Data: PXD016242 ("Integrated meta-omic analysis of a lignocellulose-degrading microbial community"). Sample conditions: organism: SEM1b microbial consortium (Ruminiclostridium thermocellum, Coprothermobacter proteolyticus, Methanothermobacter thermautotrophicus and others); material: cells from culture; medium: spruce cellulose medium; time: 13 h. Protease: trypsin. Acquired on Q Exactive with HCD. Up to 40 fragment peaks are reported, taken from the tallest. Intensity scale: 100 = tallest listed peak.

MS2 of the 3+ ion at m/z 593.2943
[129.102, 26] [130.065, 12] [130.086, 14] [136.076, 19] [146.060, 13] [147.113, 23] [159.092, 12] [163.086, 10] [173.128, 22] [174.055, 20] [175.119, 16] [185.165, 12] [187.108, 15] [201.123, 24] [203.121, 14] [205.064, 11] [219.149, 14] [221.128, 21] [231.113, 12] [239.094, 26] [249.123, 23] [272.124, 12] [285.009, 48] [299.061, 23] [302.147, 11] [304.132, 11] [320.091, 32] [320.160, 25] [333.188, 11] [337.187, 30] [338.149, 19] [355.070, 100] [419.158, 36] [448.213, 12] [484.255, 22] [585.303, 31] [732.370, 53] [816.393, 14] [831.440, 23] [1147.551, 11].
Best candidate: VDGM(ox)VIGGAMVFTFW(kyn)K, 0.90
Mods: oxidation on M4 and oxidation to kynurenine on W15
Bond coverage: 10 of 15
From protein: Phosphoglycerate kinase (pgk, B5Y8I0)
Protein positions: 213-228
Measured neutral mass: 1776.861 Da
Order not fixed by the main ion series: V1-G3, V5-I6, G7-A9
Assignments: y5 at 732.370 | b4 at 419.158 | internal DGM(ox) at 320.091 | y4 at 585.303 | y2 at 337.187 | y1-H2O at 129.102 | y2-NH3 at 320.160 | y6 at 831.440 | y1 at 147.113 | y3 at 484.255 | a2 at 187.108 | y1-NH3 at 130.086 | b9 at 816.393 | immonium W at 159.092 | b3 at 272.124 | internal GM(ox)V at 304.132 | y10 at 1147.551